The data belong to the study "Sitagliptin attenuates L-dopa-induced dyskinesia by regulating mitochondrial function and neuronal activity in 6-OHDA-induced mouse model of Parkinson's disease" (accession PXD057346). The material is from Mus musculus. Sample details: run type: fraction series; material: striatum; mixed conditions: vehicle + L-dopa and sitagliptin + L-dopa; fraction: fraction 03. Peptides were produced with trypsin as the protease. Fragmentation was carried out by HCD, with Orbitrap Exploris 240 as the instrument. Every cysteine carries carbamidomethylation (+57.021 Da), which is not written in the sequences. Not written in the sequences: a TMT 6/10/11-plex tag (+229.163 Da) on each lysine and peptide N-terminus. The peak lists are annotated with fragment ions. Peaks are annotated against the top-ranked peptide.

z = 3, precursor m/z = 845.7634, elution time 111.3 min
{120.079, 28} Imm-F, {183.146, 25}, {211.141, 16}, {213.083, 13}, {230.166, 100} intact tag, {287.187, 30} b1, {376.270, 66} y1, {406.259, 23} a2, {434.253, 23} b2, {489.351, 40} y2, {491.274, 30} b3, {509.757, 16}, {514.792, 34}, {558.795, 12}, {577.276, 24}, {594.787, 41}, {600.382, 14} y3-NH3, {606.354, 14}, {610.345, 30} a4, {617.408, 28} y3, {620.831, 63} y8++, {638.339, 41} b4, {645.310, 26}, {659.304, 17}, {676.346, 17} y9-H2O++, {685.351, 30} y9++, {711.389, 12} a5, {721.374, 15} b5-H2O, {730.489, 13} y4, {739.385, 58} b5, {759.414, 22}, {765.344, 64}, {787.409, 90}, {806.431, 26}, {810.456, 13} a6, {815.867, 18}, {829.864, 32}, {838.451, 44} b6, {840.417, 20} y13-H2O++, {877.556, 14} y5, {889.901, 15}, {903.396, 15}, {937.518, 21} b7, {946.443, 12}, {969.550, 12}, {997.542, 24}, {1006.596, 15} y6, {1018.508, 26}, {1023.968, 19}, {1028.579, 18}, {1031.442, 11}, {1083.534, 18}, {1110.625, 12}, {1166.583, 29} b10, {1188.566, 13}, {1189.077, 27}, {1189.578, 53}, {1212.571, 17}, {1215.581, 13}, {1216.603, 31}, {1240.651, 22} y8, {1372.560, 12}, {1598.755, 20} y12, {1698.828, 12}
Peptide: GFGFTVVGGDEPDEFLQIK with a sodium ion in place of a proton (+21.982 Da); the site is not settled, 90%
From protein: Membrane-associated guanylate kinase, WW and PDZ domain-containing protein 1 (Magi1, Q6RHR9) | Residues: 473-491 | Organism: Mus musculus | Measured neutral mass: 2534.268 Da